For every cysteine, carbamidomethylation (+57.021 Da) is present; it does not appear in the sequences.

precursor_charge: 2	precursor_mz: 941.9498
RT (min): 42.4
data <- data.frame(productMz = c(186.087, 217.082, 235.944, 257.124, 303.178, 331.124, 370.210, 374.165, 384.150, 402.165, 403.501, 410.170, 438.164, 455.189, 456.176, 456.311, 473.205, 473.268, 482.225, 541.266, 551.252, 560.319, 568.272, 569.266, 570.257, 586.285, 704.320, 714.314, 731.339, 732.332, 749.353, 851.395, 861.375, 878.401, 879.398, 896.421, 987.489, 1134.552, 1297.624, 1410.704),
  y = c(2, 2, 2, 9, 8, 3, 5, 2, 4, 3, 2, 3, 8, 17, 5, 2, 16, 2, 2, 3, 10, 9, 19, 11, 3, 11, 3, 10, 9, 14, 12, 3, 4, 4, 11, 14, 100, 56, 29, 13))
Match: SENAALYFPQSDSGLGAR
P(correct): 0.99
PTMs: none
Precursor neutral mass: 1881.885 Da
Order not shown by the fragments: S1-E2, P9-D12, S13-L15, G16-R18
Ions assigned:
int(NA)	186.09
b2	217.08
int(NAA)	257.12
y3	303.18
b3	331.12
int(NAAL)	370.21
a4	374.17
b4-H2O	384.15
b4	402.17
b5-H2O	455.19
b5-NH3	456.18
b5	473.21
y6	560.32
b6-H2O	568.27
b6-NH3	569.27
b6	586.29
b7-H2O	731.34
b7-NH3	732.33
b7	749.35
b8-H2O	878.40
b8-NH3	879.40
b8	896.42
y10	987.49
y11	1134.55
y12	1297.62
y13	1410.70

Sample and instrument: Species of origin: Homo sapiens. The spectra were recorded with HCD fragmentation.